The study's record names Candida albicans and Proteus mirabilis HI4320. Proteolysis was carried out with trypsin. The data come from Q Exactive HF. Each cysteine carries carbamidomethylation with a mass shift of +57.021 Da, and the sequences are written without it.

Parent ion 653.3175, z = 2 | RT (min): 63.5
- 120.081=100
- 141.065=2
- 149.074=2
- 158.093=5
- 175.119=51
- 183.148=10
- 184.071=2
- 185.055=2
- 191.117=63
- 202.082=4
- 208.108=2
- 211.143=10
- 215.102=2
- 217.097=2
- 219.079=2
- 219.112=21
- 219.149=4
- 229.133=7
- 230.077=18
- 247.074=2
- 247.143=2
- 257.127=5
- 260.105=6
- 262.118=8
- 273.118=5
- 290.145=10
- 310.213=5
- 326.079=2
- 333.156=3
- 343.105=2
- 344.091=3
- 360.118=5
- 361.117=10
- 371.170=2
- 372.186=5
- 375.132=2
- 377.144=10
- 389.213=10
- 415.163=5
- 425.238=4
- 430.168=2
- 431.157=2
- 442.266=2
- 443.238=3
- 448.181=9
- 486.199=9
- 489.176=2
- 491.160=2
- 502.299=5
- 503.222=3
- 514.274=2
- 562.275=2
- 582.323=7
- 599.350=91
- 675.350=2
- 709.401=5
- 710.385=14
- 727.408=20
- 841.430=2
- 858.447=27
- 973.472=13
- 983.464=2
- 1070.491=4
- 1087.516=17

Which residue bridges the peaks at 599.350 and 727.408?
The difference is 128.058, which corresponds to glutamine (Q), residue mass 128.059.

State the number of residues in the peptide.
11 residues long.

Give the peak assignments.
175.119 y1 +R; 290.145 y2 +D; 389.213 y3 +V; 502.299 y4 +I; 599.350 y5 +P; 727.408 y6 +Q; 858.447 y7 +M; 973.472 y8 +D; 1087.516 y9 +N; 219.112 b2 +AF; 333.156 b3 +N; 448.181 b4 +D; 158.093 y1-17; 273.118 y2-17; 372.186 y3-17; 582.323 y5-17; 709.401 y6-18; 710.385 y6-17; 1070.491 y9-17; 430.168 b4-18; 431.157 b4-17; 191.117 a2; 183.148 PI-28 internal; 202.082 ND-28 internal; 211.143 PI internal; 215.102 VD internal; 219.079 DM-28 internal; 230.077 ND internal; 247.074 DM internal; 260.105 MQ internal; 262.118 FN internal; 310.213 PIV internal; 361.117 NDM internal; 375.132 DMQ internal; 377.144 FND internal; 425.238 PIVD internal; 489.176 NDMQ internal; 120.081 immonium F

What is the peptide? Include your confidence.
AFNDMQPIVDR
Confidence: firm

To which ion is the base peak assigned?
The ion at m/z 120.081 is immonium F, corresponding to the immonium ion of phenylalanine.